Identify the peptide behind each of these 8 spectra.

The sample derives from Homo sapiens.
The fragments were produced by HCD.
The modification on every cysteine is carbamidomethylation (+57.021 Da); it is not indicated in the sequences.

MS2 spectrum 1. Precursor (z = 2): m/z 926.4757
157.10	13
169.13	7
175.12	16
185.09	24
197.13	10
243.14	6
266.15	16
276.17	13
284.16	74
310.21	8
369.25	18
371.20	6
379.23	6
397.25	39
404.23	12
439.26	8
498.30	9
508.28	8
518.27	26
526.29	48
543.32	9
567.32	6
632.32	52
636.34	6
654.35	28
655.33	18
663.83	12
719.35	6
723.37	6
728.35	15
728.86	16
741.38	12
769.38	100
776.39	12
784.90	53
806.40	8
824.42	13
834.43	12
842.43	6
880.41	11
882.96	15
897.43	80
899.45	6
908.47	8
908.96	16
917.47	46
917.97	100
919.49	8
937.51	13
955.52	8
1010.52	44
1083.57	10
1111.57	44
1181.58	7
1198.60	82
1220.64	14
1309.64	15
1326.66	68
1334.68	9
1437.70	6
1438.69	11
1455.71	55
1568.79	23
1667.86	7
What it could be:
1. SPVLEQSTLQHNNQTR	confident
Modified residues: none; Matched intensity: 95%; Protein: DNA-(apurinic or apyrimidinic site) endonuclease 2 (APEX2, Q9UBZ4); Protein's organism: Homo sapiens; Stretches of unproven order: none
What each peak is:
m/z 157.10: a2
m/z 169.13: int PV-CO
m/z 175.12: y1
m/z 185.09: b2
m/z 197.13: int PV
m/z 243.14: int LE
m/z 266.15: b3-H2O
m/z 276.17: y2
m/z 284.16: b3
m/z 310.21: int PVL
m/z 369.25: a4
m/z 371.20: int LEQ
m/z 379.23: b4-H2O
m/z 397.25: b4
m/z 404.23: y3
m/z 439.26: int PVLE
m/z 498.30: a5
m/z 508.28: b5-H2O
m/z 518.27: y4
m/z 526.29: b5
m/z 567.32: int PVLEQ
m/z 632.32: y5
m/z 636.34: b6-H2O
m/z 654.35: b6
m/z 663.83: y11(2+)
m/z 719.35: y12-H2O(2+)
m/z 723.37: b7-H2O
m/z 728.35: y12(2+)
m/z 728.86: y12(2+) M+1
m/z 741.38: b7
m/z 769.38: y6
m/z 776.39: y13-NH3(2+)
m/z 784.90: y13(2+)
m/z 824.42: b8-H2O
m/z 834.43: y14(2+)
m/z 842.43: b8
m/z 880.41: y7-NH3
m/z 882.96: y15(2+)
m/z 897.43: y7
m/z 917.47: parent-H2O(2+)
m/z 917.97: parent-NH3(2+)
m/z 937.51: b9-H2O
m/z 955.52: b9
m/z 1010.52: y8
m/z 1083.57: b10
m/z 1111.57: y9
m/z 1181.58: y10-NH3
m/z 1198.60: y10
m/z 1220.64: b11
m/z 1309.64: y11-NH3
m/z 1326.66: y11
m/z 1334.68: b12
m/z 1437.70: y12-H2O
m/z 1438.69: y12-NH3
m/z 1455.71: y12
m/z 1568.79: y13
m/z 1667.86: y14

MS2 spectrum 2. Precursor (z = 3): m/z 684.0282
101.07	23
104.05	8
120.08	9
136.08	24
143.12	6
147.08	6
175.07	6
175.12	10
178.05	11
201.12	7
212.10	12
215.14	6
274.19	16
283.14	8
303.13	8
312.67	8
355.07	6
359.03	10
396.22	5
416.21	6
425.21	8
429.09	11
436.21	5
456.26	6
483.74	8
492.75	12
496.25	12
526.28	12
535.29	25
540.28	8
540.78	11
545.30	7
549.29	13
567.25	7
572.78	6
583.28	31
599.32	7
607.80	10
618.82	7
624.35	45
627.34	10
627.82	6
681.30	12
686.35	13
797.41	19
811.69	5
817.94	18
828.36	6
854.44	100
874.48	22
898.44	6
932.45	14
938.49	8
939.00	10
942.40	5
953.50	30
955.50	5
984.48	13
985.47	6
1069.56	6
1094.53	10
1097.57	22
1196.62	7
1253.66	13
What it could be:
1. SSQLNRPNSLVGITSAYSR	confident
Modified residues: none; Matched intensity: 62%; Protein: Protein phosphatase 1 regulatory subunit 12A (PPP1R12A, O14974); Protein's organism: Homo sapiens; Stretches of unproven order: N5-R6, P7-S9, I13-T14, Y17-S18
What each peak is:
m/z 101.07: imm(Q)
m/z 136.08: imm(Y)
m/z 147.08: a2
m/z 175.07: b2
m/z 175.12: y1
m/z 201.12: int SL
m/z 212.10: int PN
m/z 215.14: int IT
m/z 283.14: y5-H2O(2+)
m/z 303.13: b3
m/z 416.21: b4
m/z 425.21: y3
m/z 483.74: b9-H2O(2+)
m/z 492.75: b9(2+)
m/z 496.25: y4
m/z 540.28: b10-H2O(2+)
m/z 540.78: b10-NH3(2+)
m/z 549.29: b10(2+)
m/z 583.28: y5
m/z 618.82: b12-NH3(2+)
m/z 627.34: b12(2+)
m/z 686.35: b6
m/z 797.41: y7
m/z 817.94: y15(2+)
m/z 854.44: y8
m/z 874.48: y16(2+)
m/z 938.49: b18(2+)
m/z 953.50: y9
m/z 984.48: b9
m/z 1097.57: b10
m/z 1196.62: b11
m/z 1253.66: b12

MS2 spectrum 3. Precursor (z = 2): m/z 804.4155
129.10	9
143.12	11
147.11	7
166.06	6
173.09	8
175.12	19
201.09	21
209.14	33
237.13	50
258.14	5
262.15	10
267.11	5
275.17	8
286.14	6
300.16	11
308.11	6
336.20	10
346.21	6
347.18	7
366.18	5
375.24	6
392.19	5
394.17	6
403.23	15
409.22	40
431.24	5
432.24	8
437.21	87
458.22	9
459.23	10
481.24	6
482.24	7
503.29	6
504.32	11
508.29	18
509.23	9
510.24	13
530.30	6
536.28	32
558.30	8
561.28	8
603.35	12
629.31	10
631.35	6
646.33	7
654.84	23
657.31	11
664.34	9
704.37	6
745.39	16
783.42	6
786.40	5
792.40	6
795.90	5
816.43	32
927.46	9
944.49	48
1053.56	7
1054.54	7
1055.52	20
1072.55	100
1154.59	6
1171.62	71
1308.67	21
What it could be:
1. AEVHVQQANQQLSR	confident
Modified residues: none; Matched intensity: 75%; Protein: Syntaxin-7 (STX7, O15400); Protein's organism: Homo sapiens; Stretches of unproven order: A1-E2
What each peak is:
m/z 173.09: a2
m/z 175.12: y1
m/z 201.09: b2
m/z 209.14: int VH-CO
m/z 237.13: int VH
m/z 262.15: y2
m/z 300.16: b3
m/z 336.20: int VHV
m/z 366.18: int EVH
m/z 375.24: y3
m/z 409.22: a4
m/z 437.21: b4
m/z 503.29: y4
m/z 508.29: a5
m/z 536.28: b5
m/z 631.35: y5
m/z 646.33: b6-H2O
m/z 654.84: y11(2+)
m/z 664.34: b6
m/z 704.37: y12(2+)
m/z 745.39: y6
m/z 792.40: b7
m/z 795.90: parent-NH3(2+)
m/z 816.43: y7
m/z 927.46: y8-NH3
m/z 944.49: y8
m/z 1054.54: y9-H2O
m/z 1055.52: y9-NH3
m/z 1072.55: y9
m/z 1154.59: y10-NH3
m/z 1171.62: y10
m/z 1308.67: y11

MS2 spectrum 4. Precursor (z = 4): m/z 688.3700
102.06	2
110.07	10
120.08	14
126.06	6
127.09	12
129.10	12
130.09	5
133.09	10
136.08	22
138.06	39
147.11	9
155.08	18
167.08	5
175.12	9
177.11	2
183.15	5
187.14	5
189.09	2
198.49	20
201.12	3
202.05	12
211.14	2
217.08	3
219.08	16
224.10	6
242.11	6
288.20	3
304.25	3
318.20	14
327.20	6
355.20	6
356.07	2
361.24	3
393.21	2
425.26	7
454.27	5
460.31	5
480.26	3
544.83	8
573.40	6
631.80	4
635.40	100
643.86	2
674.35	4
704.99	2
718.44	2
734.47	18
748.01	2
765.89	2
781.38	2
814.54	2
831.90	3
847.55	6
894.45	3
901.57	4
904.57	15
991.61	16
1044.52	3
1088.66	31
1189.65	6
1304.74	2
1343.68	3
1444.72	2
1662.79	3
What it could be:
1. AM(ox)GPPPTPHFNVLADTPSGLVPLHLR	confident
Modified residues: oxidation on M2; Matched intensity: 62%; Protein: SWI/SNF complex subunit SMARCC1 (SMARCC1, Q92922); Protein's organism: Homo sapiens; Stretches of unproven order: A1-M2, G3-P4, P5-V12, L13-A14, P22-L23
What each peak is:
m/z 110.07: imm(H)
m/z 120.08: imm(F)
m/z 155.08: b2-CH4SO
m/z 175.12: y1
m/z 183.15: int PL-CO
m/z 189.09: int DT-CO
m/z 211.14: int PL
m/z 217.08: int DT
m/z 219.08: b2
m/z 224.10: int PSG-H2O
m/z 242.11: int PSG
m/z 288.20: y2
m/z 318.20: y5(2+)
m/z 327.20: int NVL
m/z 355.20: int PSGL
m/z 393.21: int PPPT
m/z 425.26: y3
m/z 454.27: int PSGLV
m/z 544.83: y10(2+)
m/z 631.80: b12(2+)
m/z 635.40: y5
m/z 643.86: y12-H2O(2+)
m/z 734.47: y6
m/z 781.38: b15(2+)
m/z 831.90: b16(2+)
m/z 847.55: y7
m/z 904.57: y8
m/z 991.61: y9
m/z 1088.66: y10
m/z 1189.65: y22(2+)
m/z 1304.74: y12
m/z 1662.79: b16

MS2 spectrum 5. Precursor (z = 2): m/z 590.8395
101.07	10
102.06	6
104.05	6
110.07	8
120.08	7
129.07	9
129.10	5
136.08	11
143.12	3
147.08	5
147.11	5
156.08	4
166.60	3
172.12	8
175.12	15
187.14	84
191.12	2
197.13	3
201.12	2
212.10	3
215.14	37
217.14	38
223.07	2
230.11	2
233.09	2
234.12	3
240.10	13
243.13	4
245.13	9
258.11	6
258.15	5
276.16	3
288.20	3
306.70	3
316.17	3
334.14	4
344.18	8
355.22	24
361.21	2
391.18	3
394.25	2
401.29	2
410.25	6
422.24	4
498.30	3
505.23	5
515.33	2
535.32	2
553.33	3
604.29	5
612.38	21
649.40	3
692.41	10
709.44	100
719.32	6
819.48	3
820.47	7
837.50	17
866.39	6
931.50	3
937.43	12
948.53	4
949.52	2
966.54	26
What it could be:
1. TLEQPPNLLR	confident
Modified residues: none; Matched intensity: 67%; Protein: Eukaryotic translation initiation factor 4 gamma 1 (EIF4G1, Q04637); Protein's organism: Homo sapiens; Stretches of unproven order: T1-L2
What each peak is:
m/z 101.07: imm(Q)
m/z 102.06: imm(E)
m/z 175.12: y1
m/z 187.14: a2
m/z 197.13: b2-H2O
m/z 212.10: int PN
m/z 215.14: b2
m/z 230.11: int EQ-CO
m/z 240.10: int EQ-H2O
m/z 243.13: int LE
m/z 258.11: int EQ
m/z 288.20: y2
m/z 306.70: y5(2+)
m/z 344.18: b3
m/z 355.22: y6(2+)
m/z 401.29: y3
m/z 422.24: int PPNL
m/z 498.30: y4-NH3
m/z 515.33: y4
m/z 535.32: int PPNLL
m/z 612.38: y5
m/z 692.41: y6-NH3
m/z 709.44: y6
m/z 820.47: y7-NH3
m/z 837.50: y7
m/z 948.53: y8-H2O
m/z 949.52: y8-NH3
m/z 966.54: y8
Probably mixed in: MLAFDVNDEK/2 at m/z 591.28, with y1 147.11, b2 245.13, y2 276.16, b3 316.17, y3 391.18, y4 505.23, y5 604.29, y6 719.32, y7 866.39, y8 937.43

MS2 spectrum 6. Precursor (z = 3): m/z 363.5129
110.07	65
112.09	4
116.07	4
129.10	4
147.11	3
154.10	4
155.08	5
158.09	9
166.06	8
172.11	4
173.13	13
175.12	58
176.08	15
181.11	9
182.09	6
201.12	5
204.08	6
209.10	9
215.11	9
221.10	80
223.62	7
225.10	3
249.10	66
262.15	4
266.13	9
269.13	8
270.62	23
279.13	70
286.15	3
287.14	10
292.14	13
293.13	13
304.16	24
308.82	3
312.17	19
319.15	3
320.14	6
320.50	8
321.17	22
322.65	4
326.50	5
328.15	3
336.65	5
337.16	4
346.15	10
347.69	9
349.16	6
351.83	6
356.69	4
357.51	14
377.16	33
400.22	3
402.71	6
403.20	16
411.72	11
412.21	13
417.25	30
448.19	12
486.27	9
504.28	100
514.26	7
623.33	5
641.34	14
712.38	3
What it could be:
1. (pyro)-QHQAHSLER	confident
Modified residues: cyclisation to pyroglutamate on the N-terminus; Matched intensity: 72%; Protein: Myelin proteolipid protein (PLP1, P60201); Protein's organism: Homo sapiens; Stretches of unproven order: none
What each peak is:
m/z 110.07: imm(H)
m/z 112.09: imm(R-NH3)
m/z 158.09: y1-NH3
m/z 173.13: int SL-CO
m/z 175.12: y1
m/z 181.11: int AH-CO
m/z 201.12: int SL
m/z 209.10: int AH
m/z 221.10: a2
m/z 225.10: int HS
m/z 249.10: b2
m/z 266.13: int HQ
m/z 286.15: y2-H2O
m/z 287.14: y2-NH3
m/z 293.13: b5(2+)
m/z 304.16: y2
m/z 312.17: y5-H2O(2+)
m/z 321.17: y5(2+)
m/z 326.50: y8(3+)
m/z 336.65: b6(2+)
m/z 337.16: int HQA
m/z 347.69: y6-H2O(2+)
m/z 349.16: a3
m/z 356.69: y6(2+)
m/z 357.51: parent-H2O(3+)
m/z 377.16: b3
m/z 400.22: y3-NH3
m/z 411.72: y7-H2O(2+)
m/z 412.21: y7-NH3(2+)
m/z 417.25: y3
m/z 448.19: b4
m/z 486.27: y4-H2O
m/z 504.28: y4
m/z 623.33: y5-H2O
m/z 641.34: y5
m/z 712.38: y6

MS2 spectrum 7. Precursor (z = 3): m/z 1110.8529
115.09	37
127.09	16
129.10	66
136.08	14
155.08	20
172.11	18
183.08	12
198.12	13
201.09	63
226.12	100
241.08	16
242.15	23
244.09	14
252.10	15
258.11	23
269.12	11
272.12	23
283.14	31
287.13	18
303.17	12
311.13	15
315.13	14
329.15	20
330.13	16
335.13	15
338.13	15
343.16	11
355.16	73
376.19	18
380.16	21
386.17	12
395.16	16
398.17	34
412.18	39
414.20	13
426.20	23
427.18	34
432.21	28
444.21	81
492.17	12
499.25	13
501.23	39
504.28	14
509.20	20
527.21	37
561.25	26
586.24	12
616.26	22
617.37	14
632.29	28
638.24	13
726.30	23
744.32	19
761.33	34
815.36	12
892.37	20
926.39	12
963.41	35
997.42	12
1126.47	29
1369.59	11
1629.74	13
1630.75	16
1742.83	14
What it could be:
1. SSKEEAEMAYKDFLLQSSTVAAEAQDGPQEA	confident
Modified residues: none; Matched intensity: 74%; Protein: Polymeric immunoglobulin receptor (PIGR, P01833); Protein's organism: Homo sapiens; Stretches of unproven order: S1-K3, K11-D12, F13-L14, Q16-E23, P28-A31
What each peak is:
m/z 127.09: int GP-CO
m/z 136.08: imm(Y)
m/z 155.08: int GP
m/z 198.12: int PQ-CO
m/z 201.09: y2-H2O
m/z 226.12: int PQ
m/z 242.15: int LQ
m/z 244.09: int QD
m/z 258.11: int QE
m/z 272.12: b5-H2O(2+)
m/z 283.14: int GPQ
m/z 303.17: b3
m/z 315.13: int AQD
m/z 329.15: y3-H2O
m/z 330.13: y3-NH3
m/z 343.16: int AAEA
m/z 355.16: int PQE
m/z 376.19: int DFL
m/z 398.17: int QDGP
m/z 412.18: int GPQE
m/z 414.20: b4-H2O
m/z 426.20: y4-H2O
m/z 427.18: y4-NH3
m/z 432.21: b4
m/z 444.21: y4
m/z 501.23: y5
m/z 504.28: int KDFL
m/z 561.25: b5
m/z 616.26: y6
m/z 632.29: b6
m/z 726.30: y7-H2O
m/z 744.32: y7
m/z 761.33: b7
m/z 815.36: y8
m/z 892.37: b8
m/z 926.39: y9-H2O
m/z 963.41: b9
m/z 997.42: y10-H2O
m/z 1126.47: b10
m/z 1369.59: b12
m/z 1629.74: b14
m/z 1630.75: b14 M+1
m/z 1742.83: b15

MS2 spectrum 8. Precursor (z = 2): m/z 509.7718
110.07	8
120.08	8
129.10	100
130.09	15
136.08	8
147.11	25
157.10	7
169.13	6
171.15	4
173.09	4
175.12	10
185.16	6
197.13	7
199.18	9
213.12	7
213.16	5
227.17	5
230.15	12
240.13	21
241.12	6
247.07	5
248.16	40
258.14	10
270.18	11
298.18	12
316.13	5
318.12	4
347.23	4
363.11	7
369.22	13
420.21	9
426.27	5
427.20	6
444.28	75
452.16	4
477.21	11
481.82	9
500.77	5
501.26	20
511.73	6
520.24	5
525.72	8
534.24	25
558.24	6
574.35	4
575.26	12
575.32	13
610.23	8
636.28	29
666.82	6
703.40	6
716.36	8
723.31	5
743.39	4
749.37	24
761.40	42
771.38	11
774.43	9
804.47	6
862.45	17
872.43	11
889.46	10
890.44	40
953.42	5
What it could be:
1. KEWMPVTK	confident
Modified residues: none; Matched intensity: 61%; Protein: Small ribosomal subunit protein uS5 (RPS2, P15880); Protein's organism: Homo sapiens; Stretches of unproven order: none
What each peak is:
m/z 129.10: y1-H2O
m/z 130.09: y1-NH3
m/z 147.11: y1
m/z 169.13: int PV-CO
m/z 197.13: int PV
m/z 230.15: a2
m/z 240.13: b2-H2O
m/z 241.12: b2-NH3
m/z 248.16: y2
m/z 258.14: b2
m/z 298.18: int PVT
m/z 316.13: int EW
m/z 318.12: int WM
m/z 347.23: y3
m/z 426.27: y4-H2O
m/z 427.20: b3-NH3
m/z 444.28: y4
m/z 500.77: parent-H2O(2+)
m/z 501.26: parent-NH3(2+)
m/z 558.24: b4-NH3
m/z 575.26: b4
m/z 575.32: y5
m/z 743.39: y6-H2O
m/z 761.40: y6
m/z 771.38: b6
m/z 872.43: b7
m/z 890.44: y7